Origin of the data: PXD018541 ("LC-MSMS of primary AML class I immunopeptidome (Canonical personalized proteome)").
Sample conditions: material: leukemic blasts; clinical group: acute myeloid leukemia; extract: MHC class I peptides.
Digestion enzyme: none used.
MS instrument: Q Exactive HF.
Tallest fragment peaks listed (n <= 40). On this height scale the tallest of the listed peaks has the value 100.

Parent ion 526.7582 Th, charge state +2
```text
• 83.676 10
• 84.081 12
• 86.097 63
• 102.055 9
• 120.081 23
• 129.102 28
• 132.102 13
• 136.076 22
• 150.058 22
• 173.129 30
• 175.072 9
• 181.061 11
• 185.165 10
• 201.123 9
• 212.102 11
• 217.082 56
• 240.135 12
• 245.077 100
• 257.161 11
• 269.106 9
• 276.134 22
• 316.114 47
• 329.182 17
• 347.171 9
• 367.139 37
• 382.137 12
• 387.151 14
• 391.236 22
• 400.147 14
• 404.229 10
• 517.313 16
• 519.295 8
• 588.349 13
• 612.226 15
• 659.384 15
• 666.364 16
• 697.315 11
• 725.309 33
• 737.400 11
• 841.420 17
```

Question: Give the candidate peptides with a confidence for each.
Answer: DEAAFQKLM
How sure: near certain

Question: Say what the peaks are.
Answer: 84.081 (immonium K-NH3); 86.097 (immonium L/I); 102.055 (immonium E); 120.081 (immonium F); 150.058 (y1); 217.082 (a2); 245.077 (b2); 257.161 (internal-QK); 276.134 (internal-FQ); 316.114 (b3); 347.171 (internal-AFQ); 387.151 (b4); 391.236 (y3); 404.229 (internal-FQK); 517.313 (internal-FQKL); 519.295 (y4); 666.364 (y5); 737.400 (y6)

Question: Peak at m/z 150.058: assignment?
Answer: m/z: 150.058 | Ion: y1 | Description: the last residue (M), charge 1+

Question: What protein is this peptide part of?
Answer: Protein S100-A4 (S100A4, P26447), residues 51 to 59.